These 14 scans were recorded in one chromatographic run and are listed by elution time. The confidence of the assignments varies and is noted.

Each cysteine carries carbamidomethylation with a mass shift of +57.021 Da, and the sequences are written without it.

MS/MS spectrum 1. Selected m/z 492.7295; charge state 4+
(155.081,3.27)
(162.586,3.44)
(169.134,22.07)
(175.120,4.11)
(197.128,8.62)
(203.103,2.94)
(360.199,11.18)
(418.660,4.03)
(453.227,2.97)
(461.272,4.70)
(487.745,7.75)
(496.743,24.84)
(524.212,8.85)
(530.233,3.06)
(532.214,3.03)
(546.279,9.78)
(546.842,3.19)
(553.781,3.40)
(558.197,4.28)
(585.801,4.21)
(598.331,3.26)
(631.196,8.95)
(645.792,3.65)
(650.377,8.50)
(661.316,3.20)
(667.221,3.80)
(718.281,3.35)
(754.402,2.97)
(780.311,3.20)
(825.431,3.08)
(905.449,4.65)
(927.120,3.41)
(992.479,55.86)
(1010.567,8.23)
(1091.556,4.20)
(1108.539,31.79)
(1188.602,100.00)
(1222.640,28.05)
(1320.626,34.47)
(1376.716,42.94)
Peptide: TTSCGCLPVSGSYHGEKK
Estimated confidence: probable
Competing matches: nothing close
Precursor mass error: +0.6 ppm | Bonds covered: 8 of 17
Peak annotations: int PV-CO at 169.134, int PV at 197.128, b2+ at 203.103, y8++ at 453.227, y4+ at 461.272, y9++ at 496.743, y10++ at 546.279, y11-H2O++ at 585.801, y5+ at 598.331, b6+ at 667.221, b7+ at 780.311, y8+ at 905.449, y9+ at 992.479, y10+ at 1091.556, y11+ at 1188.602

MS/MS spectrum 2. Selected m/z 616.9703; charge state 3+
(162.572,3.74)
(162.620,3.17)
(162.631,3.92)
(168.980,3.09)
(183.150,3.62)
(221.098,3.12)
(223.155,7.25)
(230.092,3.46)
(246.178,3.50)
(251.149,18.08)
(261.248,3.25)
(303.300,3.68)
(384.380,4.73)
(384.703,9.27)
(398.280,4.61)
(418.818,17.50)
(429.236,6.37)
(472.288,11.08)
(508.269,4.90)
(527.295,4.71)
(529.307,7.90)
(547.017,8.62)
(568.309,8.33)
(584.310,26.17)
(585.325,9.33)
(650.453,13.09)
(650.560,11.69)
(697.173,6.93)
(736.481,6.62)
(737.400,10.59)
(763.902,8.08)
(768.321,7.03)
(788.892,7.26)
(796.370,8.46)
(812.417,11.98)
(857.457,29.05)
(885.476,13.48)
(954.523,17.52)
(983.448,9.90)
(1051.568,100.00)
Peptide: KLQMES[Phospho]PPPCKPLSR picked at isotope +1
Estimated confidence: unlikely
Competing matches: nothing close
Peak annotations: b4++ at 251.149, y7++ at 429.236, y4+ at 472.288, y7+ at 857.457, y8+ at 954.523, y9+ at 1051.568

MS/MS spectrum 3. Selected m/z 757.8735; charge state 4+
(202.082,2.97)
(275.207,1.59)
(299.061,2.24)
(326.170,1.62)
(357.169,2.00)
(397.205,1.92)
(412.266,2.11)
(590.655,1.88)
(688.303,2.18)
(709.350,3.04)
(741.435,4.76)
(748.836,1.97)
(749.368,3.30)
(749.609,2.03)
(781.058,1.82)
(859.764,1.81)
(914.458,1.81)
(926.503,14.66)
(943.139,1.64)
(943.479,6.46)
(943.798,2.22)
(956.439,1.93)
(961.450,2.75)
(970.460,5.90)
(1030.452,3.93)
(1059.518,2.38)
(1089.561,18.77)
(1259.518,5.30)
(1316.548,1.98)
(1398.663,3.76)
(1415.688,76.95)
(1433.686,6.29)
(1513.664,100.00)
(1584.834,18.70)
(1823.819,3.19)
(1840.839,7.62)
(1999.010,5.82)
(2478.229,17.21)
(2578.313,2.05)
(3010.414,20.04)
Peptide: NSSYVHGGLDNN[Deamidated]GKPVEAVYGQSEIHKK
Estimated confidence: probable
Competing matches: NSSYVHGGLDN[Deamidated]NGKPVEAVYGQSEIHKK - unlikely
Same sequence; the site is what is uncertain.
Precursor mass error: -1.2 ppm | Bonds covered: 14 of 27 | From protein: Ras GTPase-activating protein-binding protein 1-like (LOC113057821, A0A6P6L9A7)
Peak annotations, taking the likeliest candidate: b2+ at 202.082, y2+ at 275.207, int PVE at 326.170, int PVEA at 397.205, y3+ at 412.266, y16+++ at 590.655, b6+ at 688.303, y22+++ at 781.058, y24+++ at 859.764, y8+ at 926.503, y26+++ at 943.139, b27+++ at 961.450, b19++ at 970.460, b10+ at 1030.452, y9+ at 1089.561, b12+ at 1259.518, b13+ at 1316.548, y14+ at 1584.834, b18-NH3+ at 1823.819, b18+ at 1840.839, y18+ at 1999.010, y23+ at 2478.229

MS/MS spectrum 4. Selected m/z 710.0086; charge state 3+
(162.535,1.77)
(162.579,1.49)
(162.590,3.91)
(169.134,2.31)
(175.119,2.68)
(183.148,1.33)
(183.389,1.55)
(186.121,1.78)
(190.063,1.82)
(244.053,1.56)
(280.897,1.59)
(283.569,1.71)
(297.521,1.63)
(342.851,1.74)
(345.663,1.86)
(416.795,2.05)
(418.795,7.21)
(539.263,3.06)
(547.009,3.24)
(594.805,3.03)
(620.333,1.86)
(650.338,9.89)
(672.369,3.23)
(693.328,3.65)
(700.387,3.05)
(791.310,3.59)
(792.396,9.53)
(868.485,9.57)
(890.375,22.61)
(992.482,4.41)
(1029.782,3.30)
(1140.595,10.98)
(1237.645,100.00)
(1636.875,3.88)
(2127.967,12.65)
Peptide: TPRDS[Phospho]PGVPPSANAHQLFR picked at isotope +1
Estimated confidence: likely
Competing matches: T[Phospho]PRDSPGVPPSANAHQLFR picked at isotope +1 - unlikely
Same sequence; the site is what is uncertain.
Peak annotations, taking the likeliest candidate: y1+ at 175.119, b5-H3PO4+ at 539.263, b7-H3PO4+ at 693.328, y5+ at 700.387, b7+ at 791.310, b8-H3PO4+ at 792.396, b8+ at 890.375, y10+ at 1140.595, y11+ at 1237.645

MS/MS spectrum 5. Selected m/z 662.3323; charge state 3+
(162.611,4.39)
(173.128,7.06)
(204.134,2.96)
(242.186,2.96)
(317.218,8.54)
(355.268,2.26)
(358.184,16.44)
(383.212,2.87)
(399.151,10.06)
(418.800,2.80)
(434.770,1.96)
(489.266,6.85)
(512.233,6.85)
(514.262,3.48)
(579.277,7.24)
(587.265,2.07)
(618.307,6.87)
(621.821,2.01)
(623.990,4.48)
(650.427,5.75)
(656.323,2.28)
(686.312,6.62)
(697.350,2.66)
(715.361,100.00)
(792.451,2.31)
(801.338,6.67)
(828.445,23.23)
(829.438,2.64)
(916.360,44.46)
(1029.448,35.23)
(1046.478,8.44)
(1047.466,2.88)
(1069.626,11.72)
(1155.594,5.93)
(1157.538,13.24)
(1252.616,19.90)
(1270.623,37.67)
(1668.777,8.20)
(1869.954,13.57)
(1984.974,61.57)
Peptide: DN[Deamidated]GDLREDLKLPEGDLGK
Estimated confidence: probable
Competing matches: nothing close
Precursor mass error: +0.1 ppm | Bonds covered: 10 of 17 | From protein: Eukaryotic translation initiation factor 5A (LOC113045927, A0A6P6JS15)
Peak annotations: y2+ at 204.134, int LK at 242.186, y3+ at 317.218, int LKL at 355.268, y7++ at 358.184, int PEGD at 399.151, y5+ at 489.266, int PEGDL at 512.233, int DLRE at 514.262, b10++ at 579.277, y6+ at 618.307, y17+++ at 623.990, p-H2O+++ at 656.323, y7-H2O+ at 697.350, y7+ at 715.361, b7+ at 801.338, y8+ at 828.445, b8+ at 916.360, b9+ at 1029.448, y10+ at 1069.626, b10+ at 1157.538, b11-H2O+ at 1252.616, b11+ at 1270.623, b15+ at 1668.777, y17+ at 1869.954, p+ at 1984.974

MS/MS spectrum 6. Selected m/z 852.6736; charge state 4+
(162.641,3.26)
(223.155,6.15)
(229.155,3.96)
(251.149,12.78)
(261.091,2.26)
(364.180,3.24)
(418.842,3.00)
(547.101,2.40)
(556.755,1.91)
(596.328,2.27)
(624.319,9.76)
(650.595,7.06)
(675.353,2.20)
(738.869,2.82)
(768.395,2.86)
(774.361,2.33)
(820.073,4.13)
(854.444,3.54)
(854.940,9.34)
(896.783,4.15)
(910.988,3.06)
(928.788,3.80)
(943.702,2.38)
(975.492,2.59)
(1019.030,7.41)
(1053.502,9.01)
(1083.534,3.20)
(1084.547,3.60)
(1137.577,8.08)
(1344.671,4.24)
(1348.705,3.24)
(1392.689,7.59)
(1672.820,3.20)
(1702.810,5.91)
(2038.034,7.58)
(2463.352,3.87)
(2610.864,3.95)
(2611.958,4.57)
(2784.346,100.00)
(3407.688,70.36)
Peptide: HLMEIPPDATHESEIYMGSPSITEQGLR[Methyl]VR
Estimated confidence: unlikely
Competing matches: HLMEIPPDATHESEIYMGSPSITE[Methyl]QGLRVR - unlikely
Same sequence; the site is what is uncertain.
Peak annotations, taking the likeliest candidate: a2+ at 223.155, b2+ at 251.149, int ME at 261.091, b3-H2O+ at 364.180, b5+ at 624.319, y20+++ at 768.395, y15++ at 854.444, y16++ at 910.988, y25+++ at 928.788, y17++ at 975.492, y18++ at 1019.030, y19++ at 1083.534, y25++ at 1392.689, y25+ at 2784.346

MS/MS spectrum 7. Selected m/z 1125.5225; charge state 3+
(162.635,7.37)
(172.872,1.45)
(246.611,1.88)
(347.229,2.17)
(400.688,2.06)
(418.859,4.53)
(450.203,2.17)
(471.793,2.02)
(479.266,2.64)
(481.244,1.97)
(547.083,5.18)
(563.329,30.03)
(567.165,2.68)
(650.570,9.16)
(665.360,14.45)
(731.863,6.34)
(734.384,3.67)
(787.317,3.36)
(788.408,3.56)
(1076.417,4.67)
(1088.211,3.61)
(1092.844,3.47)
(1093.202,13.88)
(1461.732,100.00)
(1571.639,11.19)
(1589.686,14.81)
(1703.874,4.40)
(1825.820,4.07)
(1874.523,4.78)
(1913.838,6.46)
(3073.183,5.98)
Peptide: PGPTQALS[Phospho]PN[Deamidated]GENNNDIIPDSDGSNIIPYRK
Estimated confidence: unlikely
Competing matches: PGPTQALS[Phospho]PNGENN[Deamidated]NDIIPDSDGSNIIPYRK - unlikely; PGPTQALS[Phospho]PNGEN[Deamidated]NNDIIPDSDGSNIIPYRK - unlikely; PGPTQALS[Phospho]PNGENNN[Deamidated]DIIPDSDGSNIIPYRK - unlikely
Peak annotations, taking the likeliest candidate: b5+ at 481.244, y4+ at 563.329, b7+ at 665.360, b8-H3PO4+ at 734.384, y13+ at 1461.732, b16-H3PO4+ at 1589.686, b18+ at 1913.838

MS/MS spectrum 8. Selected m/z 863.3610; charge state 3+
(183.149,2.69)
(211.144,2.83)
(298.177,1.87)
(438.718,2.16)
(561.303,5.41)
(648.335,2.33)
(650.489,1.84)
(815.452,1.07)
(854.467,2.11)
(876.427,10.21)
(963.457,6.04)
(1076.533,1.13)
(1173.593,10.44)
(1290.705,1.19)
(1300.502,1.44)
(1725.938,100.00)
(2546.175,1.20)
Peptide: YAYYNGCSS[Phospho]PTAPLSPMSPPGYK
Estimated confidence: possible
Competing matches: YAY[Phospho]YNGCSSPTAPLSPMSPPGYK - unlikely; YAYY[Phospho]NGCSSPTAPLSPMSPPGYK - unlikely; YAYYNGCS[Phospho]SPTAPLSPMSPPGYK - unlikely
Same sequence; the site is what is uncertain.
Peak annotations, taking the likeliest candidate: int PLS at 298.177, y8++ at 438.718, y5+ at 561.303, y6+ at 648.335, y8+ at 876.427, y9+ at 963.457, y10+ at 1076.533, y11+ at 1173.593

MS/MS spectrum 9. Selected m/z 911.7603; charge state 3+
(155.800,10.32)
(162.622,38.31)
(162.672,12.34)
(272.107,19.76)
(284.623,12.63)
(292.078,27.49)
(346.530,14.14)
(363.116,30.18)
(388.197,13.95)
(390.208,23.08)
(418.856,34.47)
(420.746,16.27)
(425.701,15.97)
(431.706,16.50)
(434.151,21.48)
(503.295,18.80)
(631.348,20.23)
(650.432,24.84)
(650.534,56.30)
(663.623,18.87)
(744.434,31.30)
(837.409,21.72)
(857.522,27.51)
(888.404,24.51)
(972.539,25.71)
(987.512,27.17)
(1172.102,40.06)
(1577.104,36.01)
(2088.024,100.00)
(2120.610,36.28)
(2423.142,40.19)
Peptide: MCAALNSIDRYSS[Phospho]NPDILQLGTGR picked at isotope +1
Estimated confidence: unlikely
Competing matches: MCAALNSIDRYS[Phospho]SNPDILQLGTGR picked at isotope +1 - unlikely; MCAALNS[Phospho]IDRYSSNPDILQLGTGR picked at isotope +1 - unlikely
Same sequence; the site is what is uncertain.
Peak annotations, taking the likeliest candidate: b2+ at 292.078, b3+ at 363.116, y4+ at 390.208, y8-NH3++ at 420.746, b4+ at 434.151, y5+ at 503.295, y6+ at 631.348, y7+ at 744.434, y8+ at 857.522, y9+ at 972.539, y18-H3PO4++ at 987.512, y22-H3PO4++ at 1172.102, y19-H3PO4+ at 2088.024, y22-H2O+ at 2423.142

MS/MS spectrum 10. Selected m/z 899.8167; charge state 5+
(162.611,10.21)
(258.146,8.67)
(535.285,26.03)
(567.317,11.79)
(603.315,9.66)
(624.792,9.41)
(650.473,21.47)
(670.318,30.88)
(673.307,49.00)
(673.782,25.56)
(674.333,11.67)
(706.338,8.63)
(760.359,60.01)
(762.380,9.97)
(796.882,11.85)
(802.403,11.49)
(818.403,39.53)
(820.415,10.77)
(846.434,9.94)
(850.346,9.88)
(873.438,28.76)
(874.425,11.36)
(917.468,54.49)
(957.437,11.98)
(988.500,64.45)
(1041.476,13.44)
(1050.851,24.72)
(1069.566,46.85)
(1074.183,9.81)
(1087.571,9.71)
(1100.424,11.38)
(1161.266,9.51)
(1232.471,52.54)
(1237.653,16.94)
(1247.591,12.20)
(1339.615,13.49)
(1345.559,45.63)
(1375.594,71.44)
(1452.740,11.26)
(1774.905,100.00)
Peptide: RLS[Phospho]DSNFMSNLPN[Deamidated]GYMSDLQRPDPPQQSPAPVLSPGSQER picked at isotope +1
Estimated confidence: possible
Competing matches: RLSDS[Phospho]NFMSNLPNGYMSDLQRPDPPQQSPAPVLSPGSQER picked at isotope +2 - unlikely
Peak annotations, taking the likeliest candidate: y10++ at 535.285, y7+ at 760.359, y8+ at 873.438, y10+ at 1069.566, b9-H2O+ at 1100.424, b10+ at 1232.471, y12+ at 1237.653, b11-H3PO4+ at 1247.591, b11+ at 1345.559, y14+ at 1452.740, y17+ at 1774.905

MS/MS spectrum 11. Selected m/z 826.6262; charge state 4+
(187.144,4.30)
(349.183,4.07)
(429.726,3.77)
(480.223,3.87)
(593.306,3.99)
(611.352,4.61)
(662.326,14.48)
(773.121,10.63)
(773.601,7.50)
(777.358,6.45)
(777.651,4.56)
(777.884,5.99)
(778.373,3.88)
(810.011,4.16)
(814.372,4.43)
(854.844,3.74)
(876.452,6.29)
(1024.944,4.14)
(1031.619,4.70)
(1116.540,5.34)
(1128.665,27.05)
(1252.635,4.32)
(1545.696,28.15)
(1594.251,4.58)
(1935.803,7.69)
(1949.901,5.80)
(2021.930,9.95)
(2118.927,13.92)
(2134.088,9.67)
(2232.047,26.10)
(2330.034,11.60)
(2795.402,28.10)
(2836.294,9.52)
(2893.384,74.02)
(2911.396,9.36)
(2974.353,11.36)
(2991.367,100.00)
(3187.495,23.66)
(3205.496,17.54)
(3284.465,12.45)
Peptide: LTPGHELQPLALIDARPCS[Phospho]RAS[Phospho]S[Phospho]LMSSR
Estimated confidence: unlikely
Competing matches: LT[Phospho]PGHELQPLALIDARPCS[Phospho]RASS[Phospho]LMSSR - unlikely; LT[Phospho]PGHELQPLALIDARPCSRAS[Phospho]S[Phospho]LMSSR - unlikely
Same sequence; the site is what is uncertain.
Peak annotations, taking the likeliest candidate: a2+ at 187.144, y3+ at 349.183, b8-H2O++ at 429.726, y4+ at 480.223, y5+ at 593.306, y6-H3PO4+ at 662.326, y19+++ at 777.651, y20+++ at 810.011, b8+ at 876.452, y17-H3PO4++ at 1024.944, y16-H3PO4+ at 1935.803, y20-H3PO4+ at 2330.034, y26-H3PO4+ at 2991.367

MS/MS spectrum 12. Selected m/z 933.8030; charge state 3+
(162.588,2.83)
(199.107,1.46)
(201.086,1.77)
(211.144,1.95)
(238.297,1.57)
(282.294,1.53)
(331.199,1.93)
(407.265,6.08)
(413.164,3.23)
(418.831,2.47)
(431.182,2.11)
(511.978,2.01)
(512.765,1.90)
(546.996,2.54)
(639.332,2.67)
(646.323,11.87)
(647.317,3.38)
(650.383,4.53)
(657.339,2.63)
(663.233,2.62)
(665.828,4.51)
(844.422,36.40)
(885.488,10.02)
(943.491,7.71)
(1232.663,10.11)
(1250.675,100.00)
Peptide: ETEALLQSIGIS[Phospho]PEPPLVPTPMSPSK picked at isotope +1
Estimated confidence: possible
Competing matches: ETEALLQS[Phospho]IGISPEPPLVPTPMSPSK picked at isotope +1 - unlikely
Same sequence; the site is what is uncertain.
From protein: Dynein cytoplasmic 1 intermediate chain 1a isoform X1 (dync1i1a, A0A6P6LSA0)
Peak annotations, taking the likeliest candidate: int PT at 199.107, int EA at 201.086, int PL at 211.144, y3+ at 331.199, int PPLV at 407.265, b4-H2O+ at 413.164, b4+ at 431.182, b6-H2O+ at 639.332, y6+ at 646.323, b6+ at 657.339, y8+ at 844.422, y9+ at 943.491, y12-H2O+ at 1232.663, y12+ at 1250.675

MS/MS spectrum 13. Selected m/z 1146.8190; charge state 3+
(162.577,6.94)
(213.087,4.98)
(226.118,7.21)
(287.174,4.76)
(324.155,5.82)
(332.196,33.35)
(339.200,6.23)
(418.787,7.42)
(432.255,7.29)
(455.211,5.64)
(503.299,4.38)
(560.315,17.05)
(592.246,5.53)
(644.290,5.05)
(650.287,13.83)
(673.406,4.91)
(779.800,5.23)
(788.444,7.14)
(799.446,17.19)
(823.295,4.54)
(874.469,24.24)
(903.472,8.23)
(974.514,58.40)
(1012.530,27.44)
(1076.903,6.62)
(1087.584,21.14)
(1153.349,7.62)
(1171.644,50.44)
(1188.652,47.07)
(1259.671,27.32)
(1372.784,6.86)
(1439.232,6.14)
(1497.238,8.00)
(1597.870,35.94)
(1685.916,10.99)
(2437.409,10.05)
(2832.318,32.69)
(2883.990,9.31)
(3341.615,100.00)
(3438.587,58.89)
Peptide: HSHMS[Phospho]S[Phospho]S[Phospho]GSINM[Oxidation]LESPQLATLADDVTAALAK
Estimated confidence: unlikely
Competing matches: HSHM[Oxidation]S[Phospho]SSGS[Phospho]INMLES[Phospho]PQLATLADDVTAALAK - unlikely
Same sequence; the site is what is uncertain.
Peak annotations, taking the likeliest candidate: int PQ at 226.118, int PQL at 339.200, y8+ at 788.444, y16++ at 799.446, y9+ at 903.472, y10+ at 974.514, b19-H3PO4++ at 1076.903, y11+ at 1087.584, b10-H3PO4+ at 1153.349, y12-NH3+ at 1171.644, y12+ at 1188.652, y13+ at 1259.671, y14+ at 1372.784, y16+ at 1597.870

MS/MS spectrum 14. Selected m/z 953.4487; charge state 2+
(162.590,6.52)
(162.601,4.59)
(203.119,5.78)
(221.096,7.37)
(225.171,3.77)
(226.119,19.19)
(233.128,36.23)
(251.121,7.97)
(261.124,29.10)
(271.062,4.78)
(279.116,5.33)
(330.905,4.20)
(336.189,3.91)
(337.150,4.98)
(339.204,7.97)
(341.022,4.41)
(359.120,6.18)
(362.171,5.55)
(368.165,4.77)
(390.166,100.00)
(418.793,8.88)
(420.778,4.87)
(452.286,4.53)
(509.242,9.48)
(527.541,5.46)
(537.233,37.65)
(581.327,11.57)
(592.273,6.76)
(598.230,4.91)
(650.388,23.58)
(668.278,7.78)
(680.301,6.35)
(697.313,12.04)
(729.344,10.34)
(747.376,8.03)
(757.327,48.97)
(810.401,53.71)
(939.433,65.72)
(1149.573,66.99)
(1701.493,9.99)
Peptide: NN[Deamidated]EPQLLEPIPYEFMA
Estimated confidence: possible
Competing matches: N[Deamidated]NEPQLLEPIPYEFMA - unlikely
Same sequence; the site is what is uncertain.
Peak annotations, taking the likeliest candidate: y2+ at 221.096, int PQ at 226.119, int PY-CO at 233.128, int FM-CO at 251.121, int PY at 261.124, int FM at 279.116, int PQL at 339.204, b3+ at 359.120, y3+ at 368.165, int PYE at 390.166, int PQLL at 452.286, int PYEF at 537.233, int PQLLE at 581.327, int PYEFM at 668.278, b6-NH3+ at 680.301, b6+ at 697.313, int PIPYEF at 747.376, y6+ at 757.327, b7+ at 810.401, b8+ at 939.433, b10+ at 1149.573

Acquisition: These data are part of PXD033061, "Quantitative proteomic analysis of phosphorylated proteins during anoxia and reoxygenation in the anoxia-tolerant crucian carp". The sample is from Carassius carassius. The enzyme used for digestion was trypsin. Instrument | Q Exactive.